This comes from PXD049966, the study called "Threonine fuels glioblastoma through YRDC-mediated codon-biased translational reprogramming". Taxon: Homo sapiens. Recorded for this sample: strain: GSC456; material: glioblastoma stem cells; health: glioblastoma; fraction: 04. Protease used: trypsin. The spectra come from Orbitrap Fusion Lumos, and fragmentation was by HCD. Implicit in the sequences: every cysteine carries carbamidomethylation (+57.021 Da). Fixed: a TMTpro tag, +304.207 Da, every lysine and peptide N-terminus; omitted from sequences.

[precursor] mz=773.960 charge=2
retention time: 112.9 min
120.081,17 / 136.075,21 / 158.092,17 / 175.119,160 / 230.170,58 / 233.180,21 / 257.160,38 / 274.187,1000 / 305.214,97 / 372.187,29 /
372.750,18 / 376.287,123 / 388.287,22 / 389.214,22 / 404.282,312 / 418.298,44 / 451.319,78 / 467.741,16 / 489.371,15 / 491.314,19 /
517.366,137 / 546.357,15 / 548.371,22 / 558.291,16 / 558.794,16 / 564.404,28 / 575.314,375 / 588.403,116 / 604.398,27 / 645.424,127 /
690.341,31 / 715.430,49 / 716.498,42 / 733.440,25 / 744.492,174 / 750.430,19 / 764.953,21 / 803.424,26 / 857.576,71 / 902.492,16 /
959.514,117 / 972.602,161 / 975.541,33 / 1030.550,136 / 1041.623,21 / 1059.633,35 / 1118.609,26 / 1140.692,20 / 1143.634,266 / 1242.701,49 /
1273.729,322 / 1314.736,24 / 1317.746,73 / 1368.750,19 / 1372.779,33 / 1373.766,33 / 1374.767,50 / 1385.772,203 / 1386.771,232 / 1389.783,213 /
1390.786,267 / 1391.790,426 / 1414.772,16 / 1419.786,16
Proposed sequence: VLAGVLDSVDVR (confidence 99%)
Elemental formula: C62[13C]7H120N16[15N]2O21
Bond coverage: 11 of 11
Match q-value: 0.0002
From protein: Carbohydrate sulfotransferase 14 (CHST14, Q8NCH0)
Location: 168-179
Taxon: Homo sapiens
Identified fragments: y1-17 at 158.092; y1 at 175.119; y2-17 at 257.160; y2 at 274.187; whole tag at 305.214; y3-17 at 372.187; a1 at 376.287; y3 at 389.214; b1 at 404.282; a2 at 489.371; b2 at 517.366; y5-17 at 558.291; y5 at 575.314; b3 at 588.403; b4 at 645.424; y6 at 690.341; a5 at 716.498; b5 at 744.492; p-18^2 at 764.953; y7 at 803.424; b6 at 857.576; y8 at 902.492; y9 at 959.514; b7 at 972.602; y10 at 1030.550; b8-18 at 1041.623; b8 at 1059.633; b9-18 at 1140.692; y11 at 1143.634; b10 at 1273.729